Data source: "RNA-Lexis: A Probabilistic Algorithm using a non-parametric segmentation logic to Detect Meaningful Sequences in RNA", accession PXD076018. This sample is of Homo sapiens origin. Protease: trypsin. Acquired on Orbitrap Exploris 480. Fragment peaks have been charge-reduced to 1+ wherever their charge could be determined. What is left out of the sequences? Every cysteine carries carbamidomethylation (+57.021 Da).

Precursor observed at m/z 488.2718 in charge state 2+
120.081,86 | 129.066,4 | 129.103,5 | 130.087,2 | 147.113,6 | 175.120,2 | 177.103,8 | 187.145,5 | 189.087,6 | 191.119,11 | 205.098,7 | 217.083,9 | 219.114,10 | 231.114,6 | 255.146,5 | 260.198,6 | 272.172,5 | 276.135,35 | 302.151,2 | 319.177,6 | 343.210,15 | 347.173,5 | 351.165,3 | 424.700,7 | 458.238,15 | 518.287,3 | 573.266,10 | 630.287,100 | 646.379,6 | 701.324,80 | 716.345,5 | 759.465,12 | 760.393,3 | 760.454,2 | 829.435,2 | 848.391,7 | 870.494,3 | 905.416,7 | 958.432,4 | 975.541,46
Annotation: p = 975.541 | y6 = 759.465 | b2 = 217.083 | y5 = 646.379 | y1 = 147.113 | a2 = 189.087 | y2 = 260.198 | y1-H2O = 129.103 | b6 = 716.345 | y4 = 518.287 | y7-H2O = 870.494 | y1-NH3 = 130.087 | b7 = 829.435
Likeliest peptide: SELKEELK
Assignment confidence: 85%
Lower-ranked matches: -
Theoretical neutral mass: 974.5284 Da; Intensity explained: 20%; Backbone bonds with an ion: 5 of 7; Neutral mass: 974.529 Da; Residues the ladder does not order: S1-E2